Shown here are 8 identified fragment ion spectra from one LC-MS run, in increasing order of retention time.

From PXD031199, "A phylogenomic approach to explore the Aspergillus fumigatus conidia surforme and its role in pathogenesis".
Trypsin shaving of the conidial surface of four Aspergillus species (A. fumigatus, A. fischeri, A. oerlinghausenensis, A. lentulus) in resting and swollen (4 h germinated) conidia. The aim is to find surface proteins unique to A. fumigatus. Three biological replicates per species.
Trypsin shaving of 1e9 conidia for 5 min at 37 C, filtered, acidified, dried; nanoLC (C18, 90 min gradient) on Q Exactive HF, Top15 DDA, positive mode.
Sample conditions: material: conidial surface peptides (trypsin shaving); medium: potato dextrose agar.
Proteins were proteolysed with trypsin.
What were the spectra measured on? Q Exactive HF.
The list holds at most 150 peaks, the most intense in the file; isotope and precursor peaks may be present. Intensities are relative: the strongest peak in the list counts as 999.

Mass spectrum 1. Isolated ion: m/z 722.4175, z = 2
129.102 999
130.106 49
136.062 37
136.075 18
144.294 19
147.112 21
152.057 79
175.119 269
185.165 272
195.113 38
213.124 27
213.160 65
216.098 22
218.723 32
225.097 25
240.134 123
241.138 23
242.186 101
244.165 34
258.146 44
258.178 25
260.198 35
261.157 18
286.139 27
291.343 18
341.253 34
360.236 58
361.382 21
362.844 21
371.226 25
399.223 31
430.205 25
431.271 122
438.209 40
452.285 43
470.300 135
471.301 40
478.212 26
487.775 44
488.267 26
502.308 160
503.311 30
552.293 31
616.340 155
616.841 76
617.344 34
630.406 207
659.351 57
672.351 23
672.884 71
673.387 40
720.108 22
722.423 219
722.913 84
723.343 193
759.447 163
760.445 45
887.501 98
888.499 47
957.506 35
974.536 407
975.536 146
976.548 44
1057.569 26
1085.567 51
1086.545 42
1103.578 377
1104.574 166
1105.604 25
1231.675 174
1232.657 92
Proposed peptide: VLKESQEKAAGKR
Probability: 99%
Residues whose order the peaks leave open: G11-K12
Labelled peaks:
y9: 974.536
y10: 1103.578
a2: 185.165
y1: 175.119
y6: 630.406
y11: 1231.675
y10 M+1: 1104.574
y7: 759.447
y5: 502.308
y11^2: 616.340
y9 M+1: 975.536
b4: 470.300
internal-KE-H2O: 240.134
y4: 431.271
internal-LK: 242.186
y8: 887.501
y11^2 M+1: 616.841
y12^2: 672.884
b2: 213.160
y3: 360.236
y10-H2O: 1085.567
y8 M+1: 888.499
y7 M+1: 760.445
y9^2: 487.775
internal-KE: 258.146
b4-H2O: 452.285
y10-NH3: 1086.545
y12^2 M+1: 673.387
b4 M+1: 471.301
y9-NH3: 957.506
y11^2 M+2: 617.344
b3: 341.253
y10^2: 552.293
y5 M+1: 503.311
y7-H2O^2: 371.226
internal-KE-H2O M+1: 241.138
internal-SQ: 216.098

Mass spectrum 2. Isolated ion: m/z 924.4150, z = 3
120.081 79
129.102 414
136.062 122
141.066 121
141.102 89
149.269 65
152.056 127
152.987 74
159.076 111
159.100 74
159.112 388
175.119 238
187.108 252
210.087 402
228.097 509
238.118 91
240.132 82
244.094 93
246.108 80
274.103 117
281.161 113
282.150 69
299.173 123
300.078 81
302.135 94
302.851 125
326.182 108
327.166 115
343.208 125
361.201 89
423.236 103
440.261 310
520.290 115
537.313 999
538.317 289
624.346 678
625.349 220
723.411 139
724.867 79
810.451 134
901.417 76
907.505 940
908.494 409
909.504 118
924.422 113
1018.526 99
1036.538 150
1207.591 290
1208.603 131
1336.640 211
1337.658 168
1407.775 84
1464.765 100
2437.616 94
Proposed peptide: GTSVDDSEGADDSAKEGNEPSVSPPPAR
Probability: 99%
Residues whose order the peaks leave open: G1-T2, V4-A14, G17-N18, P26-A27
Labelled peaks:
y5: 537.313
y9: 907.505
y6: 624.346
b3-H2O: 228.097
internal-SV-CO: 159.112
y4: 440.261
y12: 1207.591
y5 M+1: 538.317
internal-SV: 187.108
y1: 175.119
y6 M+1: 625.349
y13: 1336.640
y10: 1036.538
y7: 723.411
y8: 810.451
y12 M+1: 1208.603
y3: 343.208
b2-H2O: 141.066
internal-SEG: 274.103
b4-H2O: 327.166
y5-NH3: 520.290
b2: 159.076
y3-NH3: 326.182
y4-NH3: 423.236
y14: 1464.765
y10-H2O: 1018.526
internal-SVD: 302.135
internal-NE: 244.094
b3: 246.108

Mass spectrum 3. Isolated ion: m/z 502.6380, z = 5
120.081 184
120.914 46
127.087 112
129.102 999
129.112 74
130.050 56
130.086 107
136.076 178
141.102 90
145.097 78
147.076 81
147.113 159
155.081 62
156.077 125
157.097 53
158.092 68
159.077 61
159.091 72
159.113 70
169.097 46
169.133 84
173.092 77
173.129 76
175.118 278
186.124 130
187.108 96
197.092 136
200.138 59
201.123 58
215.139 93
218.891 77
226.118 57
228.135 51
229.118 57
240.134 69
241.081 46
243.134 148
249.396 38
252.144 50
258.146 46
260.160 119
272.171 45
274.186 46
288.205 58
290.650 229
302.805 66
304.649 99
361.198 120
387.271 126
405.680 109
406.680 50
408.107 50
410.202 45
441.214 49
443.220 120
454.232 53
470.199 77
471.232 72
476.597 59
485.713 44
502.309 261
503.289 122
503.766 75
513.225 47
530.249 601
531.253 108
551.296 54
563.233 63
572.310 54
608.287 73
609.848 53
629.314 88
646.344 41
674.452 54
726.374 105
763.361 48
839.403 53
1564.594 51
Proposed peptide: GREAGHSDEADTRSVQSPVSMHR
Probability: 90%
Residues whose order the peaks leave open: G1-G5, S7-D8, A10-D11, T12-S17, M21-H22
Labelled peaks:
y4: 530.249
y1: 175.118
y3: 443.220
b8^2: 405.680
y4 M+1: 531.253
y6: 726.374
b6^2: 304.649
y5: 629.314
b9^2: 470.199
R immonium: 129.112
b6: 608.287
b5: 471.232
y1-NH3: 158.092
b11^2: 563.233
y4-NH3: 513.225

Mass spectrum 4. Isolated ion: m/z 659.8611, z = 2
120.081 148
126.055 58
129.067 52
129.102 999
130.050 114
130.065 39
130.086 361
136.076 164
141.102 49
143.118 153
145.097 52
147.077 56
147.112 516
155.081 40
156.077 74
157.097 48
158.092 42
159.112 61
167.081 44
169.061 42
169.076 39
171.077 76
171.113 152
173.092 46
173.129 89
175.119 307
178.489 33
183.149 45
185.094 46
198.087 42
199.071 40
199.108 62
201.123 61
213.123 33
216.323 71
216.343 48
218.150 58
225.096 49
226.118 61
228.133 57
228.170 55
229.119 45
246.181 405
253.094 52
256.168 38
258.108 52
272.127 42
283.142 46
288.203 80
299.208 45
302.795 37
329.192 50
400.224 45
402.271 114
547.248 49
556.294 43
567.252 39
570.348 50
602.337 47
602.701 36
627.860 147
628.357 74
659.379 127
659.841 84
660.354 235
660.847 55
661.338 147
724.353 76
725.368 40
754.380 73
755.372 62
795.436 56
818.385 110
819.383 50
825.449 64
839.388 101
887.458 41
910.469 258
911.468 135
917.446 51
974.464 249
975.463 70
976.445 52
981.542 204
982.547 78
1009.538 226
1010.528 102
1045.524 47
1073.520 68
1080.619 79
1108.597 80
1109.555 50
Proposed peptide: DM[+15.9949]RQTVAVGVVK
Probability: 99%
Residues whose order the peaks leave open: M2-A7
Labelled peaks:
y1-H2O: 129.102
y1: 147.112
y2: 246.181
y1-NH3: 130.086
b9-CH4SO: 910.469
b9: 974.464
b10-CH4SO: 1009.538
precursor-CH4SO^2: 627.860
b9-CH4SO M+1: 911.468
y4: 402.271
b7: 818.385
precursor-CH4SO^2 M+1: 628.357
b7-CH4SO: 754.380
b9 M+1: 975.463
b10: 1073.520
internal-AVG: 228.133
y2-H2O: 228.170
b8: 917.446
y11-CH4SO^2: 570.348
b7 M+1: 819.383
y11^2: 602.337
b2-CH4SO: 199.071

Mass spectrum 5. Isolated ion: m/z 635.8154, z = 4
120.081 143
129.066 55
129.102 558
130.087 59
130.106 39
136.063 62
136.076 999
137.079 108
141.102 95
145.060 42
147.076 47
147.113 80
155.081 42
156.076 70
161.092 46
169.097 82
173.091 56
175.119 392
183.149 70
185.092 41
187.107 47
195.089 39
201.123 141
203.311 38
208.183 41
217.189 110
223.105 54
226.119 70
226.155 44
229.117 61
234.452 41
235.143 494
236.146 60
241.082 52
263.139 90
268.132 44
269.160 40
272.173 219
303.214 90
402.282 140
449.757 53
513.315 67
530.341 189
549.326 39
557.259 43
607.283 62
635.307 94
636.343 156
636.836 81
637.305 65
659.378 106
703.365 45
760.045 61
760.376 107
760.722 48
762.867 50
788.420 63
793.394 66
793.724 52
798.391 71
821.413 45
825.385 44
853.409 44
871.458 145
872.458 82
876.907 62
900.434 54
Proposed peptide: YVSTYREPGREEGVEEEQVKR
Probability: 90%
Residues whose order the peaks leave open: Y1-V2, S3-E7, P8-E15
Labelled peaks:
Y immonium: 136.076
a2: 235.143
y1: 175.119
y4: 530.341
internal-VE-CO: 201.123
y3: 402.282
Y immonium M+1: 137.079
y19^3 M+1: 760.376
y5: 659.378
y2: 303.214
b2: 263.139
internal-VS-H2O: 169.097
y4-NH3: 513.315
y6: 788.420
b15^2: 876.907
internal-VE: 229.117
y19^3: 760.045
a2 M+1: 236.146
y7-NH3: 900.434
internal-VS: 187.107
y14^2: 821.413
internal-PG: 155.081

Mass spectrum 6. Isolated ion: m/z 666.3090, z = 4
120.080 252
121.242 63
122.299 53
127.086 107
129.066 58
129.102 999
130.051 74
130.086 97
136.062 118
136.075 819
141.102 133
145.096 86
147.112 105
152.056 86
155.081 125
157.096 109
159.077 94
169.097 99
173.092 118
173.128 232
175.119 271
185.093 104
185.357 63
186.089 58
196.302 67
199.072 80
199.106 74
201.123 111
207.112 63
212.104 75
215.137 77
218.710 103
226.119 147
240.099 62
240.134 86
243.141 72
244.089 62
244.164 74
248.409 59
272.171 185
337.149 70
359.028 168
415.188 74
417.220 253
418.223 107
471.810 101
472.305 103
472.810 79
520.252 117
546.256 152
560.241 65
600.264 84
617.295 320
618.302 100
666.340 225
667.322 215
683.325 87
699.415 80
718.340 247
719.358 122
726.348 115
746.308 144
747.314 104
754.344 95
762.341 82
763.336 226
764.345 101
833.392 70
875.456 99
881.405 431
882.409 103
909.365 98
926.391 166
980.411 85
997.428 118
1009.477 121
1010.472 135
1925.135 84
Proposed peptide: QDYRAEYAPSTENKQYTAEGQGR
Probability: 99%
Residues whose order the peaks leave open: Q1-D2, Y3-E6, P9-K14, G20-G22
Labelled peaks:
Y immonium: 136.075
y8: 881.405
y6: 617.295
y1: 175.119
y4: 417.220
y7: 718.340
b6: 763.336
b7: 926.391
y5: 546.256
b6-NH3: 746.308
y9 M+1: 1010.472
y9: 1009.477
b8: 997.428
y4 M+1: 418.223
b6-NH3 M+1: 747.314
y8 M+1: 882.409
b6 M+1: 764.345
y6 M+1: 618.302
b7-NH3: 909.365
b8-NH3: 980.411
y6-NH3: 600.264
y15^2: 833.392
b2: 244.089

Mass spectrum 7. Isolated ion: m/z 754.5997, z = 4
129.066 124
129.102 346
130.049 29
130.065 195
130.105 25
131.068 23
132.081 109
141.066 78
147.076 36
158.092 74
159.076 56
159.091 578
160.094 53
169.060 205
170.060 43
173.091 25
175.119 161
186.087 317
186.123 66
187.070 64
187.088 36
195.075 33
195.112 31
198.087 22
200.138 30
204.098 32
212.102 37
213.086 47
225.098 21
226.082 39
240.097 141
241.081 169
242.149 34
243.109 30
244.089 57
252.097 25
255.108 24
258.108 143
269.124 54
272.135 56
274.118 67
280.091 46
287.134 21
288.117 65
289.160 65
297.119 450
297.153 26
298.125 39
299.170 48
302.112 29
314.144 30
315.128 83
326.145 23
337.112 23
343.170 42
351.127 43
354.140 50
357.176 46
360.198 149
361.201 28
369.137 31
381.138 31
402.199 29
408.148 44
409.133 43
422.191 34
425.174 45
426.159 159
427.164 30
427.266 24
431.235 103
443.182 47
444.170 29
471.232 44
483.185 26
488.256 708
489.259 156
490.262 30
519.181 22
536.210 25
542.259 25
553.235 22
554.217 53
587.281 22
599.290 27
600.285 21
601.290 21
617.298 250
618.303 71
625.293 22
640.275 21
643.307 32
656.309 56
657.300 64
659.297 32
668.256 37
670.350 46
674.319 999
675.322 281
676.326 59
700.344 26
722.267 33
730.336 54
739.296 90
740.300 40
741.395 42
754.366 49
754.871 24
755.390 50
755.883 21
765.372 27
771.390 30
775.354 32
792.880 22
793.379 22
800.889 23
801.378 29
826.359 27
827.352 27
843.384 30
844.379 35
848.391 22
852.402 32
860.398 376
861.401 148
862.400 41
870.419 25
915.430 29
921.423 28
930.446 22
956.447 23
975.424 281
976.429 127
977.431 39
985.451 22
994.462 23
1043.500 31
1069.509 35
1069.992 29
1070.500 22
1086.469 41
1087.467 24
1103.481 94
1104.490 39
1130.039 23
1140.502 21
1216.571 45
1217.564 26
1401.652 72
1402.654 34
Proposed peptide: EGQEQNASGKEQEAKGQLQDWGEGAANR
Probability: 99%
Residues whose order the peaks leave open: E1-G2, Q5-A7, S8-E13, G16-Q17
Labelled peaks:
y7: 674.319
y5: 488.256
W immonium: 159.091
b3-H2O: 297.119
y8: 860.398
internal-GQ: 186.087
y9: 975.424
y7 M+1: 675.322
y6: 617.298
b2-H2O: 169.060
y1: 175.119
b4-H2O: 426.159
y5 M+1: 489.259
y3: 360.198
y8 M+1: 861.401
internal-QE: 258.108
internal-QE-H2O: 240.097
y9 M+1: 976.429
internal-GA: 129.066
y4: 431.235
y10: 1103.481
b7-H2O: 739.296
b3: 315.128
y1-NH3: 158.092
y13: 1401.652
y6 M+1: 618.303
internal-DW-CO: 274.118
internal-GK: 186.123
y2: 289.160
b2: 187.070
y7 M+2: 676.326
a2: 159.076
y7-H2O: 656.309
y2-NH3: 272.135
W immonium M+1: 160.094
b5-H2O: 554.217
internal-GQL: 299.170
internal-LQD: 357.176
y11: 1216.571
y5-NH3: 471.232
y3-NH3: 343.170
y8 M+2: 862.400
b7-H2O M+1: 740.300
b3-H2O M+1: 298.125
y10 M+1: 1104.490
y9 M+2: 977.431
b6-H2O: 668.256
internal-GQ M+1: 187.088
y8-NH3^2: 422.191
internal-QL: 242.149
y13 M+1: 1402.654
internal-AK: 200.138
b4-H2O M+1: 427.164
internal-QNA: 314.144
b23^3: 843.384
internal-QN: 243.109
y5 M+2: 490.262
internal-DW: 302.112
b4: 444.170
internal-SGKE: 402.199
y3 M+1: 361.201
y14^2: 765.372
y6-H2O: 599.290
y11 M+1: 1217.564
internal-KGQL: 427.266
y21^2: 1130.039
y15^2: 800.889
y18-NH3^2: 985.451
a3: 287.134

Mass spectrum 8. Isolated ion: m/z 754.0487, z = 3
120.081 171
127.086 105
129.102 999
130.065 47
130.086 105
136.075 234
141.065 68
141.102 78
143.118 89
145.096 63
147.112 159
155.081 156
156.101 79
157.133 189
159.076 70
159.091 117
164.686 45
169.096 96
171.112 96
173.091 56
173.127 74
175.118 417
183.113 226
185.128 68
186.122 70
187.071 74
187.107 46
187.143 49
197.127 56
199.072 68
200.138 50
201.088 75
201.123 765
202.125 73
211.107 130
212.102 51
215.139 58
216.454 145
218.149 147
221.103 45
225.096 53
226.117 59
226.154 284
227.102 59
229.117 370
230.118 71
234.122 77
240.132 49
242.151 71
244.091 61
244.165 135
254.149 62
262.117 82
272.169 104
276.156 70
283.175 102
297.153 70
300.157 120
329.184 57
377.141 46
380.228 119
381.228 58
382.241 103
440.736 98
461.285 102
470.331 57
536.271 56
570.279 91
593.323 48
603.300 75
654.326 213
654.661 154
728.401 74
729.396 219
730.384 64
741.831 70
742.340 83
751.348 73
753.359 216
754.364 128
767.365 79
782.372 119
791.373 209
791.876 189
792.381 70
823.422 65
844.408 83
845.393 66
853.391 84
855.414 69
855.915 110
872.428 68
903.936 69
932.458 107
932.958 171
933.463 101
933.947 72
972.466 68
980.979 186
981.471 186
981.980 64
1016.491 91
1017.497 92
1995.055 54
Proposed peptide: EVAPGPKVQTDEELSEYGRR
Probability: 99%
Residues whose order the peaks leave open: E1-V2, P6-K7, Q9-E13, S15-E16, Y17-R19
Labelled peaks:
a2: 201.123
y1: 175.118
b2: 229.117
Y immonium: 136.075
y17^3: 654.326
y13^2: 791.373
y13^2 M+1: 791.876
y17^2: 980.979
y16^2 M+1: 932.958
y17^3 M+1: 654.661
b2-H2O: 211.107
b3: 300.157
b15-NH3^2: 782.372
internal-PGPK: 380.228
b16^2 M+1: 855.915
y16^2: 932.458
internal-GPKV: 382.241
internal-GPK: 283.175
y16^2 M+2: 933.463
y7^2: 440.736
y18^2: 1016.491
y6: 767.365
a2 M+1: 202.125
b2 M+1: 230.118
y4^2: 276.156
y13^2 M+2: 792.381
y12^2: 741.831
y15^2: 903.936
b16^2: 855.414
y17-NH3^2: 972.466
internal-APG: 226.117
internal-PGPK M+1: 381.228